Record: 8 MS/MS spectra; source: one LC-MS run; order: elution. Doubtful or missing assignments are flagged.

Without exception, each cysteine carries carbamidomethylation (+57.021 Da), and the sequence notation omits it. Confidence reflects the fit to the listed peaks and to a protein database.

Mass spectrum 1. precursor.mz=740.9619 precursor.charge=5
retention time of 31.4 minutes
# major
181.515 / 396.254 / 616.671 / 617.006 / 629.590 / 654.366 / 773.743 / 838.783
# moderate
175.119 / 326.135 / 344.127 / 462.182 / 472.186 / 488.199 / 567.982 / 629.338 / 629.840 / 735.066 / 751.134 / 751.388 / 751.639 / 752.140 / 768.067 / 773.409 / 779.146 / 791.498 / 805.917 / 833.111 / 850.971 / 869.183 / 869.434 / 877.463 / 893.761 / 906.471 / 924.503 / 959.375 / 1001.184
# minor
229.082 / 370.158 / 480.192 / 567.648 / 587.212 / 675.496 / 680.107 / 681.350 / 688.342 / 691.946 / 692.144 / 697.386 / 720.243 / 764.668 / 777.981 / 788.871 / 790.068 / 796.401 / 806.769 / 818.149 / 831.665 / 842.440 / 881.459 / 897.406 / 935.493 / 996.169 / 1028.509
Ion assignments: 617.006 = y16 3+ isotope | 396.254 = y6 2+ | 838.783 = y22 3+ | 616.671 = y16 3+ | 654.366 = y17 3+ | 773.743 = y20 3+ isotope | 472.186 = int PMDQ | 773.409 = y20 3+ | 344.127 = int DPM | 850.971 = y15 2+ | 567.982 = y15 3+ isotope | 735.066 = y19 3+ | 488.199 = int PSTSD | 326.135 = b3 | 791.498 = y6 | 175.119 = y1 | 1001.184 = y27 3+ | 924.503 = y16 2+ | 567.648 = y15 3+ | 229.082 = b2
First choice: [Acetyl]-ADPMDQPSTSDPVDNQIFGEQGGLRPDHPLLRR
Posterior probability: 0.90
Close rivals: none in contention
Modifications: acetylation on the N-terminus
Intensity explained: 46%
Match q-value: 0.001

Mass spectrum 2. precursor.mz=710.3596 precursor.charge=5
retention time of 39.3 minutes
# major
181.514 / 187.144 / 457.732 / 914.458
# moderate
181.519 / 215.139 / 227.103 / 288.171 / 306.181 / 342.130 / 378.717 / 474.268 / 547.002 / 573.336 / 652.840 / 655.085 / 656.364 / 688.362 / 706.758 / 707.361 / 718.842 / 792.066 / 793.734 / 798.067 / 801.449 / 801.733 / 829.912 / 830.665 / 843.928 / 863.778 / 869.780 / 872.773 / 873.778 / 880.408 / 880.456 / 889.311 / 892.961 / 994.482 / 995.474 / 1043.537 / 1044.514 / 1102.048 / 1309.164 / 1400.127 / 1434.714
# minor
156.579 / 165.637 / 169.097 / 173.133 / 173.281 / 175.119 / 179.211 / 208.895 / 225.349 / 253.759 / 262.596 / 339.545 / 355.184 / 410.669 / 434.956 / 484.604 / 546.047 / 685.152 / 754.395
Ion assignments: 914.458 = y8 | 457.732 = y8 2+ | 187.144 = a2 | 688.362 = y6 | 474.268 = y4 | 995.474 = b17 2+ | 215.139 = b2 | 342.130 = int PED | 706.758 = precursor-H2O 5+ | 1309.164 = b23-NH3 2+ | 573.336 = y5 | 175.119 = y1
First choice: TLDQLRDFDSQIKPCDGVLVFSVPEDVAVER
Posterior probability: 0.90
Close rivals: none in contention
Modifications: only the fixed ones
Intensity explained: 35%
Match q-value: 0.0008

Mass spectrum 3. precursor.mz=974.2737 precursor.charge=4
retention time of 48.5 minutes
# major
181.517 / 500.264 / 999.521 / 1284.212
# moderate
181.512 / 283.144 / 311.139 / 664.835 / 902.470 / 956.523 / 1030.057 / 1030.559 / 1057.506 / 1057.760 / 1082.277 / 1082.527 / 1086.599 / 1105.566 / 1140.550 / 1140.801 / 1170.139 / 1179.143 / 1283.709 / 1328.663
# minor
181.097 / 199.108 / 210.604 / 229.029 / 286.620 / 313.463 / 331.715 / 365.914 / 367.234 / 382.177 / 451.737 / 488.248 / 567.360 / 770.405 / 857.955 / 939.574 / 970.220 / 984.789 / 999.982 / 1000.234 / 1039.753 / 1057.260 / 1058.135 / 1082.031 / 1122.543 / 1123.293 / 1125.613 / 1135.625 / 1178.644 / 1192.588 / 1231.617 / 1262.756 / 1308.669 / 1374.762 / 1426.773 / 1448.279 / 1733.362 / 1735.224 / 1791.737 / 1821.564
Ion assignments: 999.521 = y11 | 500.264 = y11 2+ | 1284.212 = b25 2+ isotope | 1086.599 = b21 2+ | 1030.559 = b30 3+ | 1283.709 = b25 2+ | 664.835 = y14 2+ | 1328.663 = y14 | 1170.139 = b23-NH3 2+ | 1030.057 = b20 2+ | 902.470 = y10 | 956.523 = b19 2+ | 181.097 = int PT-H2O | 199.108 = int PT | 1178.644 = b23 2+ | 1262.756 = b12 | 1448.279 = b28 2+ | 451.737 = y10 2+ | 1231.617 = y13
First choice: LRALNPSLQVAVGGPVSHDFLPSPLPTMPPTSLGAGSGR
Posterior probability: 0.90
Close rivals: none in contention
Modifications: none
Intensity explained: 50%
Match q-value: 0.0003

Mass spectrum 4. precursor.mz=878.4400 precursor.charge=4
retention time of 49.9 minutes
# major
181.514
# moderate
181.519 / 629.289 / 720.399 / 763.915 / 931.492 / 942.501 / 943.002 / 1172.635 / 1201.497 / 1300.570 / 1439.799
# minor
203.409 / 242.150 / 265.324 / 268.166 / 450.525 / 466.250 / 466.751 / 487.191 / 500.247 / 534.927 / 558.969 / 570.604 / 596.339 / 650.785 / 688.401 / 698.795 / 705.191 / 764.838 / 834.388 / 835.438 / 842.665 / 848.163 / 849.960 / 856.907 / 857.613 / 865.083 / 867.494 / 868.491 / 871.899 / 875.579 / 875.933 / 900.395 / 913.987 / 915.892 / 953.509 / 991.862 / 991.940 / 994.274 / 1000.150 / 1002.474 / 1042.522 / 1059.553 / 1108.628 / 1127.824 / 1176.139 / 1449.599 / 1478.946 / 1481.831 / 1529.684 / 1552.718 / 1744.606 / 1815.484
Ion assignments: 931.492 = y8 | 1201.497 = b14 | 720.399 = y13 2+ | 943.002 = y19 2+ isotope | 1172.635 = y10 | 1439.799 = y13 | 942.501 = y19 2+ | 629.289 = b8 | 763.915 = y14 2+ | 1300.570 = b15 | 688.401 = y13-CH4SO 2+ | 1059.553 = y9 | 1042.522 = y9-NH3 | 500.247 = b7 | 268.166 = int PAV | 466.751 = y8 2+ isotope | 466.250 = y8 2+ | 867.494 = y8-CH4SO | 849.960 = y16 2+ | 913.987 = y18 2+
First choice: AAASGAAELDGDGDVIDVGGAATSPAVIQPM[Oxidation]ADLLQK
Posterior probability: 0.90
Close rivals: none in contention
Modifications: oxidation on M31
Intensity explained: 41%
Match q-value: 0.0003

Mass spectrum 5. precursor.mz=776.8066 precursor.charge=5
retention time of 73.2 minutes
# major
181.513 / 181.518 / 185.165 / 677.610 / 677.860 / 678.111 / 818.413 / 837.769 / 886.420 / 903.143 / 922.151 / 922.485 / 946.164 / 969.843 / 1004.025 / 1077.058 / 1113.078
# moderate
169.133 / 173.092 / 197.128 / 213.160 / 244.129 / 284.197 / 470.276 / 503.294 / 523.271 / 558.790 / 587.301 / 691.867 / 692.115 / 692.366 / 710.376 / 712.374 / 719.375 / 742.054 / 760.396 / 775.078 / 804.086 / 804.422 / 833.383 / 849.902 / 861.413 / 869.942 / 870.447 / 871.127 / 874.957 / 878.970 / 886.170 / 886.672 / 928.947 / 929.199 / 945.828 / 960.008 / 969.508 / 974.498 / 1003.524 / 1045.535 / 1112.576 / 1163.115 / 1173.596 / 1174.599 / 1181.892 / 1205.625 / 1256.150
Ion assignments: 922.485 = y27 3+ isotope | 903.143 = y26 3+ | 837.769 = y24 3+ | 818.413 = y15 2+ | 946.164 = y28 3+ isotope | 1113.078 = y21 2+ isotope | 185.165 = a2 | 1077.058 = y20 2+ | 969.843 = y29 3+ isotope | 922.151 = y27 3+ | 861.413 = b7 | 213.160 = b2 | 804.422 = y23 3+ isotope | 1112.576 = y21 2+ | 945.828 = y28 3+ | 169.133 = int PV-CO | 974.498 = b8 | 742.054 = y21 3+ | 1045.535 = b9 | 960.008 = y18 2+ | 1256.150 = y24 2+ | 503.294 = y4 | 874.957 = y16 2+ | 1003.524 = y19 2+ | 1205.625 = y23 2+ | 197.128 = int PV | 712.374 = y13 2+ | 804.086 = y23 3+ | 775.078 = y22 3+ | 969.508 = y29 3+ | 284.197 = b3 | 1173.596 = b11 | 470.276 = b4 | 760.396 = y7
First choice: IVAWFEDLAAGPVTSVAFSAVLPDRLAHADAADTLNR
Posterior probability: 0.99
Close rivals: none in contention
Modifications: none
Intensity explained: 57%
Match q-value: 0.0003

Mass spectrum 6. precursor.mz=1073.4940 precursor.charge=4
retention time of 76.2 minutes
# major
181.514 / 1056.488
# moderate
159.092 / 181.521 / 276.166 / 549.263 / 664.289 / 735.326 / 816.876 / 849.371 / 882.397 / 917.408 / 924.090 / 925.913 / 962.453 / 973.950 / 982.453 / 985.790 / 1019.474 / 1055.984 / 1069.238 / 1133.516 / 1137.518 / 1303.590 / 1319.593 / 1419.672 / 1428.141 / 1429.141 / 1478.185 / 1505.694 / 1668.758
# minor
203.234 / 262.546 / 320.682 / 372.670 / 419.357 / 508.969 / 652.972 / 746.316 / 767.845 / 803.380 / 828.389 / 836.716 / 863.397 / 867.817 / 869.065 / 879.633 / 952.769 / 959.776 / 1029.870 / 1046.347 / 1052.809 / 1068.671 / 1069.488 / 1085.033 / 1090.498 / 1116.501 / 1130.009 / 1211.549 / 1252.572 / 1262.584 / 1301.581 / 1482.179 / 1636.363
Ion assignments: 276.166 = y2 | 1133.516 = b10 | 549.263 = y5 | 1019.474 = y10 | 1137.518 = b20 2+ | 1319.593 = y12 | 849.371 = y8 | 982.453 = b18 2+ | 159.092 = W immonium | 816.876 = b15 2+ | 1303.590 = b23-NH3 2+ | 962.453 = y9 | 664.289 = y6 | 1055.984 = b19 2+ | 882.397 = b16 2+ | 1069.238 = precursor-NH3 4+ | 735.326 = y7 | 925.913 = b17 2+ | 1505.694 = y14 | 1668.758 = y15 | 1428.141 = b25-H2O 2+ | 1069.488 = precursor-NH3 4+ isotope | 1252.572 = b22-H2O 2+ | 1301.581 = y12-H2O
First choice: LNEIMNGHHSTDSPVMSLFYFTTYSVWNGLNADGTDTR
Posterior probability: 0.90
Close rivals: none in contention
Modifications: none
Intensity explained: 45%
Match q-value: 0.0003

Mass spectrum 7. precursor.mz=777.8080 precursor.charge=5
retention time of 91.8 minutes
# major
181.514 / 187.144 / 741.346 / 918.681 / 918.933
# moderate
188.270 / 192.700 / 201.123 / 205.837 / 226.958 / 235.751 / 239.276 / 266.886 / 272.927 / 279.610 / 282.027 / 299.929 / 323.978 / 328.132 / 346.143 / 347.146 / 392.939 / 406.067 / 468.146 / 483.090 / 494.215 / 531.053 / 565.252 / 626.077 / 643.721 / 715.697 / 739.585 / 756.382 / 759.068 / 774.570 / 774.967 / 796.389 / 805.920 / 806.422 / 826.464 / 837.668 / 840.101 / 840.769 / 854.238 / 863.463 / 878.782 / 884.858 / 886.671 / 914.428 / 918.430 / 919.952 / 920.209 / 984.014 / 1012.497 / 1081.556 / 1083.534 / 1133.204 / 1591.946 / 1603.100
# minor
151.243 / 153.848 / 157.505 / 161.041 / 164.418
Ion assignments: 741.346 = y6 | 806.422 = y15 2+ isotope | 840.101 = y23 3+ | 1083.534 = y10 | 805.920 = y15 2+ | 1012.497 = y9 | 756.382 = y14 2+ | 826.464 = b8 | 201.123 = a2
First choice: LDLLTAQAWLAGNPPQMVNQIVDLSIATGIPCAHTR
Posterior probability: 0.60
Close rivals: none in contention

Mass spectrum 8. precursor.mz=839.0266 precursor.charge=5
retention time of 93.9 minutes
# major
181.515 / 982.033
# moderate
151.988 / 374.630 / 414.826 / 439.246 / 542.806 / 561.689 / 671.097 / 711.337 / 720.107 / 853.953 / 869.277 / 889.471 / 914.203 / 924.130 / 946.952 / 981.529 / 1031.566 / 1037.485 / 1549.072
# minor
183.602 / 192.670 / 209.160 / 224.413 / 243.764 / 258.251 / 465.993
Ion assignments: 982.033 = y18 2+ isotope | 889.471 = y16 2+ | 981.529 = y18 2+ | 853.953 = y15 2+
First choice: AAVASDTFVPDHCATLAQQFVALAQVEGDRFAAALNFLR
Posterior probability: 0.60
Close rivals: none in contention

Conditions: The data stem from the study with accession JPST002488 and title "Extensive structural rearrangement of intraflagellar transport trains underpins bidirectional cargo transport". The biological source of the sample is Chlamydomonas reinhardtii. Conditions of this sample: strain: CC-4422 (dhc1b-3, mt+); genotype: dhc1b-3 temperature-sensitive dynein-2 heavy chain mutant; material: cilia; treatment: 34 °C for 10 hours, in situ DSSO cross-linking; medium: Tris-acetate-phosphate (TAP); extract: DSSO cross-linked peptides, size exclusion chromatography fraction; fraction: SEC B2. Proteins were proteolysed with trypsin. The mass spectrometer used for acquisition was Orbitrap Eclipse.